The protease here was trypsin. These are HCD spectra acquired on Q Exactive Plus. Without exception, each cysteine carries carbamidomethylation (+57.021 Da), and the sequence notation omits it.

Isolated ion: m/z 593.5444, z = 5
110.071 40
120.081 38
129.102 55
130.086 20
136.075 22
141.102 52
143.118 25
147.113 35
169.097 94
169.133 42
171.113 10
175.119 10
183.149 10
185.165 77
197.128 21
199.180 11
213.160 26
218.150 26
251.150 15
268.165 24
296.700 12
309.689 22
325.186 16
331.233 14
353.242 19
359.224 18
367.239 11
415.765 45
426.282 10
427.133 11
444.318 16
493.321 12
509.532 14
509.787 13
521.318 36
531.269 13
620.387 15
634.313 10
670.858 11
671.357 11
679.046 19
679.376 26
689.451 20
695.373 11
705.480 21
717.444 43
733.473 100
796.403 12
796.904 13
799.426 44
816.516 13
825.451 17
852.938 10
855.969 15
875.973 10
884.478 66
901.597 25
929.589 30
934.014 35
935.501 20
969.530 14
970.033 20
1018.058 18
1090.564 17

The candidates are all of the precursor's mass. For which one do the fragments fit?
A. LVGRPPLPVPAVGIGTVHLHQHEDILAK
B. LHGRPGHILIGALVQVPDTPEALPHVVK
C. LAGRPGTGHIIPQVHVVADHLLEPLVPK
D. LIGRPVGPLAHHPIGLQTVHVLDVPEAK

Result: A, LVGRPPLPVPAVGIGTVHLHQHEDILAK.

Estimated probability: 99%
Peak labels: b7 (733.473), internal PA (169.097), a2 (185.165), y16^2+ (884.478), y1-H2O (129.102), internal PA-CO (141.102), b8^2+ (415.765), y14^2+ (799.426), internal PV-CO (169.133), imm H (110.071), y17^2+ (934.014), y1 (147.113), b9 (929.589), b2 (213.160), y2 (218.150), y19^3+ 13C (679.376), internal AV-CO (143.118), a9 (901.597), internal VPA (268.165), a7 (705.480), internal PV (197.128), y1-NH3 (130.086), y18^2+ 13C (970.033), y8-H2O (935.501), y19^3+ (679.046), y19^2+ (1018.058), y9 (1090.564), y7 (825.451), internal PAVG (325.186), y4 (444.318), internal HL (251.150), b6 (620.387), y15^2+ (855.969), y18^2+ (969.530), y3 (331.233), y6-NH3 (671.357), y11^2+ (670.858), b7^2+ (367.239), y16-NH3^2+ (875.973), b4 (426.282), internal AV (171.113)